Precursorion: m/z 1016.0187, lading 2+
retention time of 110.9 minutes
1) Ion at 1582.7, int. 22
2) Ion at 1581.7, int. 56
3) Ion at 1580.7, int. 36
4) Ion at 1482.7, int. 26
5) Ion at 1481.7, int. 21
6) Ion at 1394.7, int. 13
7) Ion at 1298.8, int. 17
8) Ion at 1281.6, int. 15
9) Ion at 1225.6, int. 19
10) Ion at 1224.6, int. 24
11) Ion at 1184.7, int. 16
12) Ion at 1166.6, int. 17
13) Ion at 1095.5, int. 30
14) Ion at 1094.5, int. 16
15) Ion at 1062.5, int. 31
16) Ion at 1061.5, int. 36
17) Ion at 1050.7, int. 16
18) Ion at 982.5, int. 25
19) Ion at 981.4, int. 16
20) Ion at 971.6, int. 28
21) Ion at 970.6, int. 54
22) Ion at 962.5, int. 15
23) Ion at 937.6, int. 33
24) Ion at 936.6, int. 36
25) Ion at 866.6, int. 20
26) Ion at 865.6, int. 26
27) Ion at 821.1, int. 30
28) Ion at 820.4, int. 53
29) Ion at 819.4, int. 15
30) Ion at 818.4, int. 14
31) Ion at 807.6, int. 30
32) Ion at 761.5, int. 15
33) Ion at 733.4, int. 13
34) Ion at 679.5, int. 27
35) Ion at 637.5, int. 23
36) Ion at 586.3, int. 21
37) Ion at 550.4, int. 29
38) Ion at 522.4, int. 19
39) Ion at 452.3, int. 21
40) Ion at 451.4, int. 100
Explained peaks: 451.4 -> y1, 550.4 -> y2, 679.5 -> y3, 807.6 -> y4, 970.6 -> y5, 1184.7 -> y7, 1298.8 -> y8, 586.3 -> b5, 733.4 -> b6, 962.5 -> b8, 1061.5 -> b9, 1224.6 -> b10, 1481.7 -> b12, 1580.7 -> b13, 1281.6 -> y8-NH3, 452.3 -> y1 isotope, 971.6 -> y5 isotope, 1225.6 -> b10 isotope
Candidate: (+42.01)-AETLEFNDVYQEVK(+304.21) (prob. 0.99)
Bonds covered: 9 of 13
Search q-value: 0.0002
Protein's organism: Homo sapiens
Precursor neutral mass: 2030.023 Da
Order taken from the database: A1-E5

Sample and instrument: Taxon: Homo sapiens. The study asks whether C-terminal cyclic imides, formed by cyclization of glutamine or asparagine, act as degrons recognized by the thalidomide-binding domain of cereblon (CRBN). Proteomics covered immunoprecipitated proteins (TMT-labelled), a recombinant protein analysed by full scan, and ubiquitylation site identification. Enzyme: trypsin. The fragmentation method was CID. Fragment masses are of low resolution, good to about 0.5 m/z.